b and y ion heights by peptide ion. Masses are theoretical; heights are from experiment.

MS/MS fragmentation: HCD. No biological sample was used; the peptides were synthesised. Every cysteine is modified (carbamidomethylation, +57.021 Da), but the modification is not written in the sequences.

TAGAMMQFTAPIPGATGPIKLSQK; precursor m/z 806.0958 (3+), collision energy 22
'147.113','3.6' y1
'173.092','11.1' b2
'230.114','12.6' b3
'301.151','27.9' b4
'362.203','1.7' y3
'432.191','26.5' b5
'435.774','3.7' y8²⁺
'486.298','2.1' y9²⁺
'563.232','22.2' b6
'598.854','81.5' y12²⁺
'655.396','2.2' y13²⁺
'691.290','14.0' b7
'703.922','56.9' y14²⁺
'739.440','40.6' y15²⁺
'789.964','89.2' y16²⁺
'813.519','4.2' y7
'838.359','19.2' b8
'863.499','100.0' y17²⁺
'870.541','3.4' y8
'927.528','83.5' y18²⁺
'939.406','8.2' b9
'971.588','4.8' y9
'993.048','81.8' y19²⁺
'1010.443','15.2' b10
'1058.568','37.8' y20²⁺
'1094.087','4.7' y21²⁺
'1099.647','3.0' y11
'1122.598','24.0' y22²⁺
'1196.700','19.2' y12
'1220.580','13.2' b12
'1406.837','2.7' y14

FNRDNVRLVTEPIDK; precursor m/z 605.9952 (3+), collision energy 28
'147.113','25.5' y1
'262.140','45.6' y2
'375.224','1.7' y3
'418.220','1.4' b3
'451.733','5.0' b7²⁺
'472.277','20.3' y4
'508.275','1.5' b8²⁺
'533.247','8.8' b4
'535.814','0.7' y9²⁺
'557.809','4.3' b9²⁺
'585.348','2.4' y10²⁺
'601.319','2.6' y5
'608.333','6.1' b10²⁺
'642.370','12.6' y11²⁺
'647.290','1.0' b5
'672.855','100.0' b11²⁺
'699.883','3.4' y12²⁺
'702.367','3.4' y6
'721.381','13.0' b12²⁺
'746.358','0.9' b6
'777.923','60.2' b13²⁺
'777.934','60.2' y13²⁺
'801.435','1.6' y7
'835.436','67.0' b14²⁺
'914.519','2.3' y8

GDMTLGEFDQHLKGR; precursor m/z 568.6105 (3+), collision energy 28
'173.056','2.8' b2
'175.119','0.9' y1
'232.140','4.2' y2
'304.096','4.4' b3
'305.693','0.7' y5²⁺
'360.235','3.9' y3
'369.722','3.1' y6²⁺
'405.144','8.2' b4
'427.236','1.7' y7²⁺
'473.319','3.3' y4
'500.770','12.8' y8²⁺
'518.228','2.6' b5
'565.291','7.6' y9²⁺
'593.802','100.0' y10²⁺
'610.378','3.5' y5
'650.344','58.3' y11²⁺
'700.868','39.3' y12²⁺
'738.437','2.9' y6
'766.388','8.0' y13²⁺
'853.464','2.1' y7
'1000.532','1.6' y8
'1129.575','0.3' y9
'1186.596','1.5' y10

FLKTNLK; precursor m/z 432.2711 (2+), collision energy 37
'147.113','42.9' y1
'260.197','28.1' y2
'261.160','7.2' b2
'302.195','4.3' y5²⁺
'358.737','7.6' y6²⁺
'374.240','33.5' y3
'389.255','1.5' b3
'475.287','100.0' y4
'490.302','5.9' b4
'603.382','88.7' y5
'716.466','25.9' y6

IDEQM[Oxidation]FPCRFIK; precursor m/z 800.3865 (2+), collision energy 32
'147.113','24.1' y1
'229.118','17.3' b2
'260.197','7.6' y2
'358.161','9.3' b3
'407.265','2.8' y3
'486.219','9.5' b4
'563.366','11.3' y4
'597.258','11.5' b9²⁺
'621.810','10.6' y9²⁺
'633.255','9.7' b5
'670.792','2.9' b10²⁺
'686.331','26.5' y10²⁺
'723.397','7.7' y5
'743.844','18.6' y11²⁺
'820.450','100.0' y6
'967.518','45.5' y7
'1114.554','15.6' y8
'1340.576','9.1' b10
'1453.660','3.0' b11

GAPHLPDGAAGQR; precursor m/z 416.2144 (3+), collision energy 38
'129.066','28.4' b2
'175.119','52.4' y1
'226.119','8.4' b3
'303.178','15.7' y2
'360.199','95.2' y3
'363.178','15.8' b4
'431.236','100.0' y4
'476.262','20.3' b5
'502.273','17.1' y5
'559.295','33.5' y6
'674.322','14.7' y7
'688.341','4.7' b7
'745.363','10.7' b8
'771.374','35.3' y8
'884.458','7.8' y9